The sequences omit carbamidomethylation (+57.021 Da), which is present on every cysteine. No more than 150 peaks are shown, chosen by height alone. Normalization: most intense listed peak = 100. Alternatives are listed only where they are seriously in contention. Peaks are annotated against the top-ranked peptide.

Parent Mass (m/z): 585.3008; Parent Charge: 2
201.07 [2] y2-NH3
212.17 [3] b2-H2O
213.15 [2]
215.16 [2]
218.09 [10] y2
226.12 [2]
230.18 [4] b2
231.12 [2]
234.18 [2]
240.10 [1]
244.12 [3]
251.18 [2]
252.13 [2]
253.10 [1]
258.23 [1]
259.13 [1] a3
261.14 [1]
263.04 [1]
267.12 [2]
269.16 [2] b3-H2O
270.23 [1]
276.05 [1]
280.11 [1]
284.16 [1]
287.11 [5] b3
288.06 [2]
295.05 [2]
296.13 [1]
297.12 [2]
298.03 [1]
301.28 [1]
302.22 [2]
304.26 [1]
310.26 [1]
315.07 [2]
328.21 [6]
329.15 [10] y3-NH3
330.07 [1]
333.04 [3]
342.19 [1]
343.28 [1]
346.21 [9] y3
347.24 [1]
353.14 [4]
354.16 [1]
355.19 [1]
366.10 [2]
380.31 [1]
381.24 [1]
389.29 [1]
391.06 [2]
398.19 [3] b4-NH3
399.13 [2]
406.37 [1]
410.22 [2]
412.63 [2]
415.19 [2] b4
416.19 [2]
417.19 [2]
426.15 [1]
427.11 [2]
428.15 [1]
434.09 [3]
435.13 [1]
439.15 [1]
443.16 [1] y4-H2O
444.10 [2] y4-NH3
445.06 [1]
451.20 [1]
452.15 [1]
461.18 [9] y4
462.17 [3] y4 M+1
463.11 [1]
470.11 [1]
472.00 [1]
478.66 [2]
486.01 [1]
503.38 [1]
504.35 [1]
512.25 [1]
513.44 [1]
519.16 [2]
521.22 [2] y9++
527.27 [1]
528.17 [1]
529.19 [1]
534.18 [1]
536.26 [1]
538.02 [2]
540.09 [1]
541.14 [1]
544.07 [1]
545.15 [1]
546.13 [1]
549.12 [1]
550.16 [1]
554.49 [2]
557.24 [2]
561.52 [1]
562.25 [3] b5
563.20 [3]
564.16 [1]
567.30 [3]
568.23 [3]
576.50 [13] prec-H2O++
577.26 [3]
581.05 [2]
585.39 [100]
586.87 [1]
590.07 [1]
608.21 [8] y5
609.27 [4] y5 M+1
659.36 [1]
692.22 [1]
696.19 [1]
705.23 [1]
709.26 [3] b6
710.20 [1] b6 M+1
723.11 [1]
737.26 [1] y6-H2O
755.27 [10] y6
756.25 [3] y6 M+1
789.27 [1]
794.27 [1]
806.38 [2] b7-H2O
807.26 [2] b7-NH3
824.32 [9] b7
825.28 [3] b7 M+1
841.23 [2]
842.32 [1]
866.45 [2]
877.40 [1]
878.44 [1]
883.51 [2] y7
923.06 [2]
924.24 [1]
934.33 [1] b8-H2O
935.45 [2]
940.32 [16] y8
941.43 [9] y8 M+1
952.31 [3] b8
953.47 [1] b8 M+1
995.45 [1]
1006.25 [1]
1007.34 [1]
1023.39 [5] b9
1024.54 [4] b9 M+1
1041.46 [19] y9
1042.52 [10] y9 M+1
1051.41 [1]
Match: KTGQFFDQAK
Chance of being right: 99%
Calculated mass: 1168.5877 Da
Mass error: -0.5 ppm
Share of listed intensity explained: 43%
Backbone bonds with an ion: 9 of 9
Neutral mass: 1168.587 Da
Order not shown by the fragments: none

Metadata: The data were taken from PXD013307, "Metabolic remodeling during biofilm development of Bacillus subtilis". Species sampled: Bacillus subtilis subsp. subtilis NCIB 3610 = ATCC 6051 = DSM 10. The sample: strain: NCIB 3610; material: pellicle biofilm cells; time: 32 h. Digestion: trypsin. Fragmented by HCD. The fragment scans are low resolution (about ±0.5 m/z).